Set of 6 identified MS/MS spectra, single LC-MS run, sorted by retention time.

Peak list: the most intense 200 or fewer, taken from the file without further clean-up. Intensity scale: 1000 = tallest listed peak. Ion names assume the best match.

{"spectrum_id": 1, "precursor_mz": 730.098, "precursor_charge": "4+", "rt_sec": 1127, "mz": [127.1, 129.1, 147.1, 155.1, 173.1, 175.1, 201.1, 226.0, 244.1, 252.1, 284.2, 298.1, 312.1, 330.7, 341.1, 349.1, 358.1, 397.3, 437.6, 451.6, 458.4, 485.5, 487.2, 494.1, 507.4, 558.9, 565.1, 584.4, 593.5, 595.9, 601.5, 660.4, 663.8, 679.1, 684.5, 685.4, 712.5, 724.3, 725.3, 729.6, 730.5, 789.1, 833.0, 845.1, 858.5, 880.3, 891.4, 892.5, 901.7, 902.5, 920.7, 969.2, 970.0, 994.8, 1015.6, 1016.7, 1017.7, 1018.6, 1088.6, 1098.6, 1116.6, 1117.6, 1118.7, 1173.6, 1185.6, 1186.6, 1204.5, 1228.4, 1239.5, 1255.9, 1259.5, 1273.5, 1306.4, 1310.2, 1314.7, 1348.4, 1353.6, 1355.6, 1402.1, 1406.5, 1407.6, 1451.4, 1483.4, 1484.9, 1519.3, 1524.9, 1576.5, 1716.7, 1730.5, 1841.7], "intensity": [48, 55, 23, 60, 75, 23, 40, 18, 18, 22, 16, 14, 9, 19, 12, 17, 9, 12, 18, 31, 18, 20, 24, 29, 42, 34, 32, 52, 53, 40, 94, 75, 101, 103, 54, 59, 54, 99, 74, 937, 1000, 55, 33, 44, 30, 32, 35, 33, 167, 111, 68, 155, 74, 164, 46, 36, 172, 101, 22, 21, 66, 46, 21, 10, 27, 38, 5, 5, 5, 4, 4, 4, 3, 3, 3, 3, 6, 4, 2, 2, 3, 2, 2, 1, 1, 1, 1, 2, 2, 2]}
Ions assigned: y9 1017.7 | y17^2 901.7 | y8 or b8 902.5 | y9 iso1 1018.6 | y17^3 601.5 | y6 660.4 | b10 1116.6 | y15^2 789.1 | y11^2 593.5 | b9 1015.6 | b10 iso1 1117.6 | y14^3 507.4 | b9 iso1 1016.7 | b10^2 558.9 | y11 1185.6 | y1 175.1 | b10-18 1098.6 | y6^2 330.7 | y2 312.1
Top hit: VADREPSFLTPQGNGYPADNQPGGHHR, 99%
Cleavages seen: 9 of 26
Taxon: Mus musculus
Measured neutral mass: 2916.363 Da

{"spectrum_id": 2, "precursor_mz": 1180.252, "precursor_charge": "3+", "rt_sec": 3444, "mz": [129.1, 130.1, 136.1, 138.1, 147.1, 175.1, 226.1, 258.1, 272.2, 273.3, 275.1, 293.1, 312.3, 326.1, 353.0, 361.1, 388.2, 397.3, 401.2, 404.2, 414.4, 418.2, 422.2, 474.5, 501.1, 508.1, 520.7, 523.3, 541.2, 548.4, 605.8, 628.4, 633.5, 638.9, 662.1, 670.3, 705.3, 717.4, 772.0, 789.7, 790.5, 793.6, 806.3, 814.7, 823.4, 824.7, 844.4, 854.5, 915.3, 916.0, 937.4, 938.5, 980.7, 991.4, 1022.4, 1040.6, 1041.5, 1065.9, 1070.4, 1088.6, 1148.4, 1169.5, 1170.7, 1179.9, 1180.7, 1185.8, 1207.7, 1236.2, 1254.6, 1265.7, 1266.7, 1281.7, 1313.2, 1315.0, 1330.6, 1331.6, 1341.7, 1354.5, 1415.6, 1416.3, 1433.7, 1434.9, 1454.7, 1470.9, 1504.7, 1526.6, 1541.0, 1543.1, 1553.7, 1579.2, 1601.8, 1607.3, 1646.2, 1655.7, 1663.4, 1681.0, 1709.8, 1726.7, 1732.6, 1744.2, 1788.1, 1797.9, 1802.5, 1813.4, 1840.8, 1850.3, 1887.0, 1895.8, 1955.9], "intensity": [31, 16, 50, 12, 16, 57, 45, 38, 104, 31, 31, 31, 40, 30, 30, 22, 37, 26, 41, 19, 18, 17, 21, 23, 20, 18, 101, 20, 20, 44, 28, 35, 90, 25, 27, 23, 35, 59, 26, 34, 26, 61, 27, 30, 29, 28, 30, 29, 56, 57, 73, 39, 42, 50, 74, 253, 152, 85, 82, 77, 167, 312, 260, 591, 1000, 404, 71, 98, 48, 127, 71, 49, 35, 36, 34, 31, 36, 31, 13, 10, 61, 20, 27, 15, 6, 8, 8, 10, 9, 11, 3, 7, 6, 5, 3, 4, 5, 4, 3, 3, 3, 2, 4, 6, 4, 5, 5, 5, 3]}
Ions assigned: y24^2 1185.8 | b11 1169.5 | b11 iso1 1170.7 | y10 1040.6 | y10 iso1 1041.5 | y12 1265.7 | y10^2 520.7 | y12^2 633.5 | b10 1070.4 | y22^2 1088.6 | y14 1433.7 | y14^2 717.4 | y18^2 915.3 | y2-17 258.1 | y3 388.2 | b7 705.3 | y1-18 129.1 | y2 275.1 | b3 326.1 | y14 iso1 1434.9 | y1 147.1 | y2^2 138.1 | b31^2 1526.6 | b17 1709.8
Top hit: SHTPNPASFMVPPSASTPANNPAPQPPSSGQVIQK, 90%
Cleavages seen: 13 of 34
Taxon: Mus musculus
Measured neutral mass: 3537.734 Da

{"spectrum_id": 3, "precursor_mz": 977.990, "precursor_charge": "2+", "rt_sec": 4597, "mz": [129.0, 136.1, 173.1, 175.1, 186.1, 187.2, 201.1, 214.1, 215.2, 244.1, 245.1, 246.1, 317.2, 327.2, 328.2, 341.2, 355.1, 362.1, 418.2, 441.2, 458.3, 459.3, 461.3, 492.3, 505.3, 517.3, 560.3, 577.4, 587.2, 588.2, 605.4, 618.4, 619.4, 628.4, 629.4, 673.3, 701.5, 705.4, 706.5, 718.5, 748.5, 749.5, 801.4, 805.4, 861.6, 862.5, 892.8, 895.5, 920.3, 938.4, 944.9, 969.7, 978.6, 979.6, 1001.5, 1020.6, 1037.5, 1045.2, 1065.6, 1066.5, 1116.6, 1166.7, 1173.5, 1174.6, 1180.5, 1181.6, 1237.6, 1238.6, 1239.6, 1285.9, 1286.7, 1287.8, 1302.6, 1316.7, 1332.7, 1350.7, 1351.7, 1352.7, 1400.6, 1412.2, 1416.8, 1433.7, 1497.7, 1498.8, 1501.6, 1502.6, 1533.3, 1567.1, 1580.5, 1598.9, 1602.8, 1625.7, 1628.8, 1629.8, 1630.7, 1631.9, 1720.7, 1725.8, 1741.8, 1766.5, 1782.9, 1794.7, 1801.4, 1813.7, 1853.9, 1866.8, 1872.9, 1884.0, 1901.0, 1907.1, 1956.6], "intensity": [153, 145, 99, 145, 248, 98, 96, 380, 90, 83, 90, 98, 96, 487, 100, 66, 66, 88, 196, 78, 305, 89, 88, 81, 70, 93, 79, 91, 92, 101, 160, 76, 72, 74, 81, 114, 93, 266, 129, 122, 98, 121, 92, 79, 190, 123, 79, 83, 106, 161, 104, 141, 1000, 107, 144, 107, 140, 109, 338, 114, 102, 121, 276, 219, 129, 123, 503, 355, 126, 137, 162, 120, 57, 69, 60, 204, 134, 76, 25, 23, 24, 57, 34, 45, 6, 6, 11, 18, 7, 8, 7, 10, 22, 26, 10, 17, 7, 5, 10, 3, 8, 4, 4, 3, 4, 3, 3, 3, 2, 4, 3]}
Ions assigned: y13 1237.6 | b3 327.2 | b2 214.1 | y13 iso1 1238.6 | y11 1065.6 | b4 458.3 | y7 705.4 | a2 186.1 | y14 1350.7 | y4 418.2 | y9 861.6 | b5 605.4 | y1 175.1 | y14 iso1 1351.7 | y7 iso1 706.5 | y12 1180.5 | b6 718.5 | y15^2 749.5 | y11 iso1 1066.5 | b5-17 588.2 | y2 246.1 | y3 317.2 | b6-17 701.5 | y5 517.3 | b5-18 587.2 | a5 577.4 | b4 iso1 459.3 | b4-17 441.2 | y6 618.4 | y14-18 1332.7 | y15 1497.7 | y16 iso1 1629.8 | y16 1628.8
Top hit: NVIMFLGDGM(ox)GVSTVTAAR, 99%
Cleavages seen: 15 of 18
Measured neutral mass: 1953.965 Da

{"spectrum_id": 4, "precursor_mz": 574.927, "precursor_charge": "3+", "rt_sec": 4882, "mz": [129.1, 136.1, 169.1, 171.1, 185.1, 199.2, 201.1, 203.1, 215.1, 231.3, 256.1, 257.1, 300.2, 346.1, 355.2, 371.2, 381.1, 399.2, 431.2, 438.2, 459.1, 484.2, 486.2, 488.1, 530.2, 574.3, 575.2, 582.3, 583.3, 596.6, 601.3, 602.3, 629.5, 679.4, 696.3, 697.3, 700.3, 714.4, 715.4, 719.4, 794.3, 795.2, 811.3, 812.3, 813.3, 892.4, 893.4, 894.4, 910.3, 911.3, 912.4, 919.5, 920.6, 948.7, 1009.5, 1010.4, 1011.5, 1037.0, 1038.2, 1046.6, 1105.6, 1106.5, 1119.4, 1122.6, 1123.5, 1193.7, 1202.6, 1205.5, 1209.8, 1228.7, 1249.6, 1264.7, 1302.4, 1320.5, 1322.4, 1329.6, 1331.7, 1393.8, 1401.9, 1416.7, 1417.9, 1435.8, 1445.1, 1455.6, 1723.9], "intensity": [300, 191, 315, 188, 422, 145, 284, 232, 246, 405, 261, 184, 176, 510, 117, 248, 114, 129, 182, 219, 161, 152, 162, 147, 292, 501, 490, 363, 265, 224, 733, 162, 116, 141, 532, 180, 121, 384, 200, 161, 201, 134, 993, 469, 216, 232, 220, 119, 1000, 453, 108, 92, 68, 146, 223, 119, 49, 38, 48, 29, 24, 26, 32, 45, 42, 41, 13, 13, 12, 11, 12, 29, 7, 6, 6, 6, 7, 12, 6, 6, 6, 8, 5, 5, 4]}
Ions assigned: y9 910.3 | y8 811.3 | b6 601.3 | y7 696.3 | b3 346.1 | y8 iso1 812.3 | y9 iso1 911.3 | b2 231.3 | b7 714.4 | y6 582.3 | y1-18 129.1 | b5 530.2 | a2 203.1 | y10 1009.5 | y4 438.2 | y8-17 794.3 | b7 iso1 715.4 | a4 431.2 | y7 iso1 697.3 | b6 iso1 602.3 | b4 459.1 | y10 iso1 1010.4 | y3 381.1 | y11 1122.6 | y12 1193.7 | y13 1264.7 | y11-17 1105.6
Top hit: DDDIAALVVDNGSGMCK, 99%
Cleavages seen: 12 of 16
Taxon: Mus musculus
Measured neutral mass: 1721.759 Da

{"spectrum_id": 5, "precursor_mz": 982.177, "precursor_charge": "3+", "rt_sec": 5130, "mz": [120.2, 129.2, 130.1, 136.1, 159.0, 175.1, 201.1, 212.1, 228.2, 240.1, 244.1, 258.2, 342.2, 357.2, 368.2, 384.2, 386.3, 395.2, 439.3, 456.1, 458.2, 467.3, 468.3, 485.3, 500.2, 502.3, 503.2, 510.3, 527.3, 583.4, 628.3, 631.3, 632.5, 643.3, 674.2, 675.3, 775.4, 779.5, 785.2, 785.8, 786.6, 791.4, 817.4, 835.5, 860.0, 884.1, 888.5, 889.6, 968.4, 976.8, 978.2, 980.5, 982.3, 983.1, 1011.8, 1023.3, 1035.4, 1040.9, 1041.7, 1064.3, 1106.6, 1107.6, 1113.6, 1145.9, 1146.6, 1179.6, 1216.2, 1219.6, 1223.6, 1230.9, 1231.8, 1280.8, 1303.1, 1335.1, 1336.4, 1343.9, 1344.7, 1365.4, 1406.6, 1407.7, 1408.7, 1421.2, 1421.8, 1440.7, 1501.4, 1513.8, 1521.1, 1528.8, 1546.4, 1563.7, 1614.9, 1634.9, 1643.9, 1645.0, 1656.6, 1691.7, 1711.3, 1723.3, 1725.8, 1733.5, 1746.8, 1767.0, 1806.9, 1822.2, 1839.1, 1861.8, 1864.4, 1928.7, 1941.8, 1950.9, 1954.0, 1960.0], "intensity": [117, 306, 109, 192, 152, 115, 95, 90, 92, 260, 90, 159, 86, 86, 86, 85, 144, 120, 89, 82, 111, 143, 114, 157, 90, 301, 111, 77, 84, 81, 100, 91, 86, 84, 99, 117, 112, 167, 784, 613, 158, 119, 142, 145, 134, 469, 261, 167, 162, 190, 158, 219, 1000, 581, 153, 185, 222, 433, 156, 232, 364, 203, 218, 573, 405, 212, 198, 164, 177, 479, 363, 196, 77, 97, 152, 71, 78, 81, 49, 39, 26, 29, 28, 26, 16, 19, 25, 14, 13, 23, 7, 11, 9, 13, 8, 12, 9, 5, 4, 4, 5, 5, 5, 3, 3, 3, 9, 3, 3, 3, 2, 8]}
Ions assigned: y22^2 1230.9 | y10 1106.6 | y1-18 129.2 | y5 502.3 | y8 888.5 | b2-18 240.1 | y9 1035.4 | y10 iso1 1107.6 | y8 iso1 889.6 | y11 1219.6 | b2 258.2 | b4 485.3 | W immonium 159.0 | b3 386.3 | b4-18 467.3 | y7 817.4 | F immonium 120.2 | y5 iso1 503.2 | y6 631.3 | b3-18 368.2 | y24^2 1344.7 | y17 1950.9 | b16 1839.1
Top hit: EKQVPVDVVEMKETIIAFAWEPNGSK, 90%
Cleavages seen: 11 of 25
Taxon: Mus musculus
Measured neutral mass: 2943.509 Da

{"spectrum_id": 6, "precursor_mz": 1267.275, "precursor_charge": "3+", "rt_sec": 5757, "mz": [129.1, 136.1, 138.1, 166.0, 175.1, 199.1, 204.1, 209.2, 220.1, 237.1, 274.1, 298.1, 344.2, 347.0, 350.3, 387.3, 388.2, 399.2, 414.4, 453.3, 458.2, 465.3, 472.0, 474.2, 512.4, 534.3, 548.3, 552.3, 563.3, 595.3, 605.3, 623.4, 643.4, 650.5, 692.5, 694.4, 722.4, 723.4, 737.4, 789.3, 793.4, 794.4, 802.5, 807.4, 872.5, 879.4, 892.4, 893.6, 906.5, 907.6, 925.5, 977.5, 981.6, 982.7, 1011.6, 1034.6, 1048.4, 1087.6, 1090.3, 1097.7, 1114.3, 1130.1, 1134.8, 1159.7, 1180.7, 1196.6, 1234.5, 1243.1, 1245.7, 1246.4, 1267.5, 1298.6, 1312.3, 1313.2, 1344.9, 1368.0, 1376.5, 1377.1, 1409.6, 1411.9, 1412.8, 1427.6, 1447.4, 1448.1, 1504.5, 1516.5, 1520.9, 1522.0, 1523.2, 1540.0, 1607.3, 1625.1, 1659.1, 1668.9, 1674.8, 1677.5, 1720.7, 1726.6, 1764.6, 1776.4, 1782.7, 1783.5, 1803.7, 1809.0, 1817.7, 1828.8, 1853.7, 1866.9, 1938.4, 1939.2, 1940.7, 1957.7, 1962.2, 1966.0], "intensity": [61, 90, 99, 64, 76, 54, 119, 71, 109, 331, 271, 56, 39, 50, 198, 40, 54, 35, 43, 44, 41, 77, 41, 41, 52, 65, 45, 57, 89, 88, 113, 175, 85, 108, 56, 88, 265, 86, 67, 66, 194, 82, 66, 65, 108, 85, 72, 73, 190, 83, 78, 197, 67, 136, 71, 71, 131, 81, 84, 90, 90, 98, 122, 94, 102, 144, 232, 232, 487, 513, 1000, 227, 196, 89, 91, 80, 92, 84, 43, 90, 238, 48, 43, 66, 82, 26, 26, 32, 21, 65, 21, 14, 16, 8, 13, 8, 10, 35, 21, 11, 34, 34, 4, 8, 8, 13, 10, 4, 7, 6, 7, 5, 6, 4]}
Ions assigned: b2 237.1 | y2 274.1 | b7 722.4 | y33^3 1234.5 | b3 350.3 | b10 977.5 | y22^2 1312.3 | b8 793.4 | b9 906.5 | b6 623.4 | y16^2 982.7 | y17^2 or b11 1048.4 | b6-18 605.3 | b12-18 1159.7 | y23^2 1376.5 | a7 694.4 | a6 595.3 | b7 iso1 723.4 | b9 iso1 907.6 | y26^2 1504.5 | b8 iso1 794.4 | b4 465.3 | y1 175.1 | a2 209.2 | y8-17 1034.6 | y25^2 1448.1 | y6-18 789.3 | y6 807.4 | y27^2 1540.0 | b5-18 534.3 | b5 552.3 | y5 692.5 | y32^2 1782.7 | y29^2 1625.1 | y15 1866.9
Top hit: VHLDSAVALAAESPVNMMPWQGDTNNMIDRFDVR, 90%
Cleavages seen: 18 of 33
Taxon: Mus musculus
Measured neutral mass: 3798.803 Da

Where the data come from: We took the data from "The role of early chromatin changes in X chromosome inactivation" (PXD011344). Material from Mus musculus was analysed. Experimental condition: strain: TX1072 female embryonic stem cell line or derived clone; material: embryonic stem cell nuclear extract; extract: anti-FLAG immunoprecipitation, on-bead digest. enzyme=trypsin. Precursors were fragmented using HCD; instrument: Orbitrap Fusion. Fragment masses are of low resolution, good to about 0.5 m/z.